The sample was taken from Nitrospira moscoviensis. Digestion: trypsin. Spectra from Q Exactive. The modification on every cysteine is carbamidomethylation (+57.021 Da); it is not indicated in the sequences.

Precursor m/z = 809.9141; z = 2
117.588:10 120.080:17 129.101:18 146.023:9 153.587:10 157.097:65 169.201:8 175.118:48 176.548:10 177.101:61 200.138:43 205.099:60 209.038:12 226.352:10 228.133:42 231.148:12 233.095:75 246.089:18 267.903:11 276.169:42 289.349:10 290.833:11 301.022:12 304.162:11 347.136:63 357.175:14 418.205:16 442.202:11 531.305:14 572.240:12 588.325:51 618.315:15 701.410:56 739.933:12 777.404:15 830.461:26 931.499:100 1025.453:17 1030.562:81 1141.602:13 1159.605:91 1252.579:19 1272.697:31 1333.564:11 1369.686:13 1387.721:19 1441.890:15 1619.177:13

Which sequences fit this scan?
TMNLEVTELGPMKR - 99%

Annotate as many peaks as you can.
175.118 → y1
200.138 → internal-NL-CO
205.099 → a2
228.133 → internal-NL
233.095 → b2
246.089 → internal-MN
347.136 → b3
357.175 → internal-NLE
531.305 → y4
572.240 → b5-NH3
588.325 → y5
701.410 → y6
931.499 → y8
1030.562 → y9
1141.602 → y10-H2O
1159.605 → y10
1272.697 → y11